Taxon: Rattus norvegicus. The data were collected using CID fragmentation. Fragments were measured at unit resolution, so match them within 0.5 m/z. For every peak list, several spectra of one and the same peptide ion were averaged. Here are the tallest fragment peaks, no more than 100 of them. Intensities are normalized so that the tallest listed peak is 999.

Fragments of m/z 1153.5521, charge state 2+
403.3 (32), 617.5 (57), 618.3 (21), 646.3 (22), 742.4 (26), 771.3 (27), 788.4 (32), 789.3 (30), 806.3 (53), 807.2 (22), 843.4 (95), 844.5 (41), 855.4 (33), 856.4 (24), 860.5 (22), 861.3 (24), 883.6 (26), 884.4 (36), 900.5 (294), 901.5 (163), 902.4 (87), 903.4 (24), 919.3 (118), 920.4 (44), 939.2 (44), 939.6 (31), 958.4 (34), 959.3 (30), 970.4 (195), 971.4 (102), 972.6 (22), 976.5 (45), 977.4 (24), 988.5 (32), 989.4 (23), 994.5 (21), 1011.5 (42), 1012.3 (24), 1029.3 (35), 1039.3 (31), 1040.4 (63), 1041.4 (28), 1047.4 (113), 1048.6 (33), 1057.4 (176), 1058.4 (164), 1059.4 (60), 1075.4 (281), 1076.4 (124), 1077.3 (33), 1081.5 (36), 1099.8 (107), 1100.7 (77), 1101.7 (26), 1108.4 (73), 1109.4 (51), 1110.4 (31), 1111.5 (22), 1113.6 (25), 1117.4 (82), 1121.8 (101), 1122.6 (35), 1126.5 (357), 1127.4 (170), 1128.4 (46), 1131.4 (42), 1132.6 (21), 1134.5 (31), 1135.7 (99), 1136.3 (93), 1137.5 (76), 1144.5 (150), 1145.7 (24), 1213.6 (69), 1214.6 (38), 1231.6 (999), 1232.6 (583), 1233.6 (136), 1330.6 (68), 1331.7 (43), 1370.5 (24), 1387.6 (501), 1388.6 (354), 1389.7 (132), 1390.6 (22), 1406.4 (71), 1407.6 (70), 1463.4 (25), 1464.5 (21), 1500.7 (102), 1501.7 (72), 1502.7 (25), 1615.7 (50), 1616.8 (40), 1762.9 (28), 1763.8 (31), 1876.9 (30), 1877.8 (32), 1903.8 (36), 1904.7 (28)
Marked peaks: 403.3 -> y3; 843.4 -> y7; 900.5 -> y8; 1047.4 -> y9; 1231.6 -> y11; 1330.6 -> y12; 1387.6 -> y13; 1500.7 -> y14; 1615.7 -> y15; 1876.9 -> y17; 988.5 -> y18^2; 1081.5 -> y20^2; 806.3 -> b8; 919.3 -> b9; 1075.4 -> b11; 1903.8 -> b19; 1126.5 -> y10-18; 1213.6 -> y11-18; 958.4 -> b10-18; 1057.4 -> b11-18; 807.2 -> b8 M+1; 844.5 -> y7 M+1; 901.5 -> y8 M+1; 920.4 -> b9 M+1; 1048.6 -> y9 M+1; 1076.4 -> b11 M+1; 1127.4 -> y10-18 M+1; 1232.6 -> y11 M+1; 1331.7 -> y12 M+1; 1388.6 -> y13 M+1; 1501.7 -> y14 M+1; 1616.8 -> y15 M+1; 1877.8 -> y17 M+1; 1904.7 -> b19 M+1
Ranked matches:
* SGADVNM[Oxidation]DIGVSPFGPETIIDR - 0.99
Backbone bonds with an ion: 12 of 21
Taxon: Rattus norvegicus